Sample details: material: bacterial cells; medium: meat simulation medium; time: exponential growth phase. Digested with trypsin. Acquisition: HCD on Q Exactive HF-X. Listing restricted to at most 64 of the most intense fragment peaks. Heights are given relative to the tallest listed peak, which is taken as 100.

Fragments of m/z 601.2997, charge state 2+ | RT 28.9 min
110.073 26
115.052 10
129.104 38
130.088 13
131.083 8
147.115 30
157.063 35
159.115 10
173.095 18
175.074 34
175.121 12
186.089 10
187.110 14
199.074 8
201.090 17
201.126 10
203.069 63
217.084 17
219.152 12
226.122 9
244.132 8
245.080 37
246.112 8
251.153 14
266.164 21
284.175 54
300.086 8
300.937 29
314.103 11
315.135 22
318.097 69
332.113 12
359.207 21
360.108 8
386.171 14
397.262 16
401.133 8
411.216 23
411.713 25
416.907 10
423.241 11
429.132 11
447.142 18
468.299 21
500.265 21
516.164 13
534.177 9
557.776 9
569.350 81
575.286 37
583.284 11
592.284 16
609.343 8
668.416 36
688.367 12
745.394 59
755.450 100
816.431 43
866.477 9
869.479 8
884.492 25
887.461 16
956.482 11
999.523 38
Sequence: SDDESVTALHK
Posterior probability: 0.99
Competing matches: nothing close
PTMs: none; Molecular formula: C49H80N14O21; Theoretical neutral mass: 1200.5622 Da; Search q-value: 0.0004; Precursor neutral mass: 1200.585 Da; Specificity: one end was not made by the enzyme
Interpreted peaks:
147.115,y1 +K
284.175,y2 +H
397.262,y3 +L
468.299,y4 +A
569.350,y5 +T
668.416,y6 +V
755.450,y7 +S
884.492,y8 +E
999.523,y9 +D
500.265,y9^2
557.776,y10^2 +D
203.069,b2 +SD
318.097,b3 +D
447.142,b4 +E
534.177,b5 +S
129.104,y1-H2O
130.088,y1-NH3
266.164,y2-H2O
866.477,y8-H2O
300.086,b3-H2O
429.132,b4-H2O
516.164,b5-H2O
175.074,a2
159.115,int(SV-CO)
173.095,int(TA)
187.110,int(SV)
199.074,int(ES-H2O)
201.126,int(VT)
217.084,int(ES)
245.080,int(DE)
251.153,int(LH)
314.103,int(DES-H2O)
332.113,int(DES)
360.108,int(DDE)
423.241,int(TALH)
110.073,imm(H)